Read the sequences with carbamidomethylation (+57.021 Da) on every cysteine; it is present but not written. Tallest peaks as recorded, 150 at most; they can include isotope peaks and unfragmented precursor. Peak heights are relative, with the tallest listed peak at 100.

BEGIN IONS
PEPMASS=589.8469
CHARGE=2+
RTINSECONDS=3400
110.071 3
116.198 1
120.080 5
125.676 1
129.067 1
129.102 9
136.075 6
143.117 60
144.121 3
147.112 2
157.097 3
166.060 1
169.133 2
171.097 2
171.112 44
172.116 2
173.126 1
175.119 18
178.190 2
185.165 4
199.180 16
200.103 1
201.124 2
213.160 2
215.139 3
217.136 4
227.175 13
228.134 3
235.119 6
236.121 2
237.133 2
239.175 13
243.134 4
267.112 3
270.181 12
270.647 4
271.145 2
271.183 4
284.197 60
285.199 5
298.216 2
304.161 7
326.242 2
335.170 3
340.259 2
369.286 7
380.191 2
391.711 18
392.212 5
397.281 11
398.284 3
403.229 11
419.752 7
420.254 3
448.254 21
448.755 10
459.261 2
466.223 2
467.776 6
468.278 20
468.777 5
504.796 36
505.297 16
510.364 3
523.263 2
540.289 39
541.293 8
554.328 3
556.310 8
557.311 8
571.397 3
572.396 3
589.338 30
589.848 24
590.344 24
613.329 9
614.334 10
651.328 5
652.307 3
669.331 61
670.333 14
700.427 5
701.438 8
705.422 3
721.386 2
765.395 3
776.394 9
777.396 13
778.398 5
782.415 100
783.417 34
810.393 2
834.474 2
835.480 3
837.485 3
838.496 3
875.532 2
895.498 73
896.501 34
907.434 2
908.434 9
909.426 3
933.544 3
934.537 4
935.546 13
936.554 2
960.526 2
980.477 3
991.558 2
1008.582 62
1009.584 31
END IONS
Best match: AVLLLEHVER
Match confidence: 99%
Modifications: none
Calculated monoisotopic mass: 1177.6819 Da
Error: -2.3 ppm
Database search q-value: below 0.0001
Protein's organism: Homo sapiens
Order not fixed by the main ion series: none
Ion assignments: Imm-H = 110.071, a2 = 143.117, a2 13C = 144.121, b2 = 171.112, b2 13C = 172.116, y1 = 175.119, int(VL-CO) = 185.165, int(LL-CO) = 199.180, int(VL) = 213.160, int(LE-CO) = 215.139, int(LL) = 227.175, int(HV) = 237.133, int(LE) = 243.134, b3 = 284.197, b3 13C = 285.199, y2 = 304.161, int(VLL) = 326.242, y5^2+ = 335.170, int(LLL) = 340.259, a4 = 369.286, int(LEH) = 380.191, y6^2+ = 391.711, y6^2+ 13C = 392.212, b4 = 397.281, b4 13C = 398.284, y3 = 403.229, y7^2+ = 448.254, y7^2+ 13C = 448.755, y8^2+ = 504.796, y8^2+ 13C = 505.297, b5 = 510.364, y4-NH3 = 523.263, y4 = 540.289, y4 13C = 541.293, y9^2+ = 554.328, precursor^2+ = 589.848, precursor^2+ 13C = 590.344, y5-NH3 = 652.307, y5 = 669.331, y5 13C = 670.333, y6-NH3 = 765.395, y6 = 782.415, y6 13C = 783.417, b8 = 875.532, y7 = 895.498, y7 13C = 896.501, y8-NH3 = 991.558, y8 = 1008.582, y8 13C = 1009.584

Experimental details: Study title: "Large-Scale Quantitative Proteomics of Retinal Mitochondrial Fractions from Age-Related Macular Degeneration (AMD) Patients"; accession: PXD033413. The sample originates from Homo sapiens. Sample details: material: retinal pigment epithelium, organelle-enriched fraction; clinical group: early AMD (Minnesota Grading System stage 2). The protease here was trypsin. The instrument used was Orbitrap Fusion Lumos.